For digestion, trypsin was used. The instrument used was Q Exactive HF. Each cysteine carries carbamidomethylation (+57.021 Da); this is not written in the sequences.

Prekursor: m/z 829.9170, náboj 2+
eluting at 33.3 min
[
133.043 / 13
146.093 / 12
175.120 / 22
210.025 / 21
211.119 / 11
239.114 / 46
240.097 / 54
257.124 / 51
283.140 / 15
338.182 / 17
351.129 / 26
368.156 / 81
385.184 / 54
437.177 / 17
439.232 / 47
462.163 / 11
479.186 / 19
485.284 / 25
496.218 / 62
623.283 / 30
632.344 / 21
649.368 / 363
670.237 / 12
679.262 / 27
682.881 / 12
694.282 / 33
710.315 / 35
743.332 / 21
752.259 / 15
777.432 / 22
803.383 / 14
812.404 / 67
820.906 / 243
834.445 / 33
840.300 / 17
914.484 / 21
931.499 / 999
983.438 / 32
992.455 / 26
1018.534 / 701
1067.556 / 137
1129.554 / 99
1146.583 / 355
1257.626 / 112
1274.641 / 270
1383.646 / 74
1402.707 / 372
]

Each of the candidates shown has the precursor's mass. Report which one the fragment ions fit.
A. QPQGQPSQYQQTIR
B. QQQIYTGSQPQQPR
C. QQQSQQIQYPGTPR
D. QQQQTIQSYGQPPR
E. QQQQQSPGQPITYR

Choice E (QQQQQSPGQPITYR).

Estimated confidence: 99%
Labelled peaks: y1 175.120, y2 338.182, y3 439.232, y5 649.368, y6 777.432, y7 834.445, y8 931.499, y9 1018.534, y10 1146.583, y11 1274.641, y12 1402.707, b2 257.124, b3 385.184, y5-NH3 632.344, y8-NH3 914.484, y10-NH3 1129.554, y11-NH3 1257.626, b2-H2O 239.114, b2-NH3 240.097, b3-NH3 368.156, b4-NH3 496.218, b5-H2O 623.283, b6-H2O 710.315, b9-H2O 992.455, precursor-H2O++ 820.906, internal PGQ 283.140